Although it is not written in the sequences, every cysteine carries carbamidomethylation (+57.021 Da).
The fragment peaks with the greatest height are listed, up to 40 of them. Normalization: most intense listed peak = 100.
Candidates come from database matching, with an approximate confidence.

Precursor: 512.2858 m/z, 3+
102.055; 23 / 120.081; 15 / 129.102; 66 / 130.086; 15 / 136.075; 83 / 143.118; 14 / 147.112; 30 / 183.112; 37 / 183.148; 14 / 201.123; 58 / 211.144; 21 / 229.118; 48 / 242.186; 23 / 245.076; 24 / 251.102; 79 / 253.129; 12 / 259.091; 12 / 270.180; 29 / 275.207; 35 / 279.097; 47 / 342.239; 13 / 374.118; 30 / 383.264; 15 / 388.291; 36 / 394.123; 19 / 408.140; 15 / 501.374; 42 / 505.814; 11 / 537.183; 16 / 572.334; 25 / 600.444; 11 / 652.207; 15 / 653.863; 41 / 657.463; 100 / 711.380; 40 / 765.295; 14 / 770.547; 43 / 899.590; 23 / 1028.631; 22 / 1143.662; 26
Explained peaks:
102.055: imm(E)
129.102: y1-H2O
130.086: y1-NH3
136.075: imm(Y)
147.112: y1
201.123: a2
229.118: b2
242.186: int LK
245.076: int DE
251.102: int DY-CO
259.091: int EE
270.180: int IGV
275.207: y2
279.097: int DY
374.118: int DEE
383.264: int IGVI
388.291: y3
394.123: int DYD
408.140: int YDE
501.374: y4
505.814: y9-H2O²⁺
537.183: int YDEE
572.334: y10²⁺
600.444: y5
653.863: y11²⁺
657.463: y6
711.380: y12²⁺
765.295: b6
770.547: y7
899.590: y8
1028.631: y9
1143.662: y10
Top candidate: LDYDEEIGVILKK (confidence 99%)
Error: +4.3 ppm; Intensity explained: 89%; Bonds covered: 12 of 12; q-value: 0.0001; Precursor neutral mass: 1533.836 Da; Residues whose order the peaks leave open: none

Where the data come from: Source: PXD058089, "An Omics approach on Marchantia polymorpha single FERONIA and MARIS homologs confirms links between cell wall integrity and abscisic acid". The sample material stems from Marchantia polymorpha. Sample conditions: run type: fraction series; material: thallus with rhizoids; pooled conditions: Tak-1, Tak-2, Mpfer-1, Mpmri-1; extract: strong cation exchange fractionation; fraction: SCX fraction 7. Cleavage enzyme: trypsin. Note that the data were acquired on Q Exactive Plus with HCD fragmentation.